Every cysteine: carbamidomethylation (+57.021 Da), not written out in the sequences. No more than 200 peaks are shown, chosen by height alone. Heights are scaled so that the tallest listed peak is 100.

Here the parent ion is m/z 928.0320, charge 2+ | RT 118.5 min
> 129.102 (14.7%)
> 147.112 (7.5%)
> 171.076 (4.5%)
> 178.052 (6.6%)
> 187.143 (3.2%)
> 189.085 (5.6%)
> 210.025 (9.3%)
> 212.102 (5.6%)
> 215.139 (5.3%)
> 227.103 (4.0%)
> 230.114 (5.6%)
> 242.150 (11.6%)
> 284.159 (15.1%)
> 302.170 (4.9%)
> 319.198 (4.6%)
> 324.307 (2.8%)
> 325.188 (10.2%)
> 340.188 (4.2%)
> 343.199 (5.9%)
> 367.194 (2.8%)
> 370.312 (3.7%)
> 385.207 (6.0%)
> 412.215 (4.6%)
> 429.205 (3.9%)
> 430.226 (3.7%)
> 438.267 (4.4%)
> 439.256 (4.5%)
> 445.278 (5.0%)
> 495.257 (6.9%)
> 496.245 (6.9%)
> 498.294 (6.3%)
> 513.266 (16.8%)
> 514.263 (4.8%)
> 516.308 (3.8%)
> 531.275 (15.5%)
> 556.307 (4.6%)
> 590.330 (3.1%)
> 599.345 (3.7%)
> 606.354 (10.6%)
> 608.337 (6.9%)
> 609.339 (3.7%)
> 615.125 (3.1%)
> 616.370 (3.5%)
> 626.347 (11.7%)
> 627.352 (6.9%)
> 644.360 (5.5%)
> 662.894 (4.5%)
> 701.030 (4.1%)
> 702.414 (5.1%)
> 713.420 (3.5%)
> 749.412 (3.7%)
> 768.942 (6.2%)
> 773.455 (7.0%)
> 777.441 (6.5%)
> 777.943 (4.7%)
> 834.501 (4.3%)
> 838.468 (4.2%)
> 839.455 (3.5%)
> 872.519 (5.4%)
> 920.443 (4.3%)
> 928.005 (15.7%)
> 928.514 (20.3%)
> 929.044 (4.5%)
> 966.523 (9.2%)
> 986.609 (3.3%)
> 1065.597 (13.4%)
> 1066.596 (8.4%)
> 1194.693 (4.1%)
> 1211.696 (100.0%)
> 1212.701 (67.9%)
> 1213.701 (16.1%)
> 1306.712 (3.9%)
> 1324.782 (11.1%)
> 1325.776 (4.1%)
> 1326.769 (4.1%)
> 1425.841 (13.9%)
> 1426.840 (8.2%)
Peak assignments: 147.112 (y1 +K), 445.278 (y4 +AQV), 702.414 (y6 +KE), 773.455 (y7 +A), 872.519 (y8 +V), 1211.696 (y11 +PEI), 606.354 (y11^2), 1324.782 (y12 +L), 662.894 (y12^2), 1425.841 (y13 +T), 713.420 (y13^2), 777.441 (y14^2 +Q), 189.085 (b2 +ST), 302.170 (b3 +L), 430.226 (b4 +Q), 531.275 (b5 +T), 644.360 (b6 +L), 129.102 (y1-18), 556.307 (y5-18), 768.942 (y14-17^2), 171.076 (b2-18), 284.159 (b3-18), 412.215 (b4-18), 513.266 (b5-18), 626.347 (b6-18), 966.523 (b9-17), 187.143 (internal TL-28), 212.102 (internal QT-18), 215.139 (internal TL), 227.103 (internal PE), 230.114 (internal QT), 242.150 (internal LQ), 325.188 (internal TLQ-18), 340.188 (internal LPE), 343.199 (internal TLQ), 439.256 (internal PEIV), 627.352 (b6-18 iso1), 777.943 (y14^2 iso1), 1212.701 (y11 iso1), 1213.701 (y11 iso2), 1325.776 (y12 iso1), 1326.769 (y12 iso2), 1426.840 (y13 iso1)
Top hit: STLQTLPEIVAKEAQVK
ID confidence: 0.99
Runners-up: -
Elemental formula: C82H143N21O27 | Explained intensity: 71% | Bond coverage: 10 of 16 | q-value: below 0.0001

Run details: Species listed for the study: Homo sapiens and Mus musculus. Digestion enzyme: trypsin. Instrument for these spectra: Q Exactive.